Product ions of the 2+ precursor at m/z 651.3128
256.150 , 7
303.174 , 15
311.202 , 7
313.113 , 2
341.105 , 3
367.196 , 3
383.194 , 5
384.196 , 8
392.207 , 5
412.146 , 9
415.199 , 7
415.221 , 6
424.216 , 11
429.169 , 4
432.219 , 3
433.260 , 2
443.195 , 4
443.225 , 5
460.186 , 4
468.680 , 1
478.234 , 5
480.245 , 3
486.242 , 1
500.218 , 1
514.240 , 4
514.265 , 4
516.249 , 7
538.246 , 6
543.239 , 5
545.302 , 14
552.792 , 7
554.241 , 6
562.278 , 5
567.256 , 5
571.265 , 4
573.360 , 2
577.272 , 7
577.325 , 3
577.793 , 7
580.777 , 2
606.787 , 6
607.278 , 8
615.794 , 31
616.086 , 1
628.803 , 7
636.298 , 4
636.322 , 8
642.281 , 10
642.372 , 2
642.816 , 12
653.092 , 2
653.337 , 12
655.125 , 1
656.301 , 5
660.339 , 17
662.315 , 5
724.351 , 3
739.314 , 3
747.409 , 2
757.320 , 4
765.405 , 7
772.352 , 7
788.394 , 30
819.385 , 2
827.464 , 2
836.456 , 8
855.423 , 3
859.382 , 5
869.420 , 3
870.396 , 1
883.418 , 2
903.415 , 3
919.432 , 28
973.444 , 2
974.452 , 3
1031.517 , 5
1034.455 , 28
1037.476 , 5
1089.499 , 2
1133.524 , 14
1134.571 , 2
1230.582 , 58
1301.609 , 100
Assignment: APVDMQDIEQR - 99%
Modifications: none
Cleavages seen: 9 of 10
Protein: Chromosomal replication initiator protein DnaA (dnaA, A0A1J7BZ45)
Location: 279-289
Taxon: Flavobacterium johnsoniae
Measured neutral mass: 1300.611 Da
Order taken from the database: Q10-R11
Peak assignments: {"y2": 303.174, "b4": 383.194, "y3-NH3": 415.199, "y3": 432.219, "PVDM internal": 443.195, "b5": 514.240, "y4": 545.302, "y9^2": 567.256, "y10-H2O^2": 606.787, "y10-NH3^2": 607.278, "y10^2": 615.794, "b6": 642.281, "y5": 660.339, "b7-H2O": 739.314, "b7": 757.320, "y6": 788.394, "b8": 870.396, "y7": 919.432, "y8": 1034.455, "y9": 1133.524, "y10": 1230.582, "parent": 1301.609}

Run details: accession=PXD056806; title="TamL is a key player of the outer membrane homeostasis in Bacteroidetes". Taxon: Flavobacterium johnsoniae. Recorded for this sample: medium: CYE medium. enzyme=trypsin. Note that the instrument was timsTOF Pro.